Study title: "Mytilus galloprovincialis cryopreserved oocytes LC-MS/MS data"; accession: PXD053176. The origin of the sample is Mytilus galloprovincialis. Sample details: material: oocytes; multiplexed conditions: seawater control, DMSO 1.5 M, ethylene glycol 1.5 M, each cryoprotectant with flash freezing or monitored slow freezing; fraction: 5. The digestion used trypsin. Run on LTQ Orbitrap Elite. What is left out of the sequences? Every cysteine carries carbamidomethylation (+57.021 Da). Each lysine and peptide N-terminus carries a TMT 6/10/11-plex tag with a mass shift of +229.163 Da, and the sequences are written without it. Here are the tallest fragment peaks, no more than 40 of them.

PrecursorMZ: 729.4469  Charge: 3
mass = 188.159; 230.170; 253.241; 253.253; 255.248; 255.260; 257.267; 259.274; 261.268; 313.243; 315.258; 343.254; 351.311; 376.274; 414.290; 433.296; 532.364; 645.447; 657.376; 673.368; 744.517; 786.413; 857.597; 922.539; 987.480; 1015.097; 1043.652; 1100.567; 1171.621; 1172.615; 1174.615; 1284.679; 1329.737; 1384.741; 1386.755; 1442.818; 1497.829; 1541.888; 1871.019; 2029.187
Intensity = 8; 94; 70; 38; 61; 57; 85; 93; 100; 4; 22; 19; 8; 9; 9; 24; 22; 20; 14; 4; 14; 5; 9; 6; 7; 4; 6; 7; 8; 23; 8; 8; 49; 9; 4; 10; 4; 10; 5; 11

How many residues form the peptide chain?
It contains 14 residues.

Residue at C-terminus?
Lysine, i.e. K.

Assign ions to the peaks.
376.27 is y1+ +K, 433.30 is y2+ +G, 532.36 is y3+ +V, 645.45 is y4+ +I, 744.52 is y5+ +V, 857.60 is y6+ +I, 1043.65 is y8+ +AD, 922.54 is y13++, 343.25 is b1+ +I, 414.29 is b2+ +A, 657.38 is b4+ +QD, 786.41 is b5+ +E, 1329.74 is b8+ +KAD, 1442.82 is b9+ +I, 1541.89 is b10+ +V, 315.26 is a1+, 673.37 is internal-DEKA, 230.17 is tag ion

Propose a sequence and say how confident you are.
1) IAQDEKADIVIVGK (99%)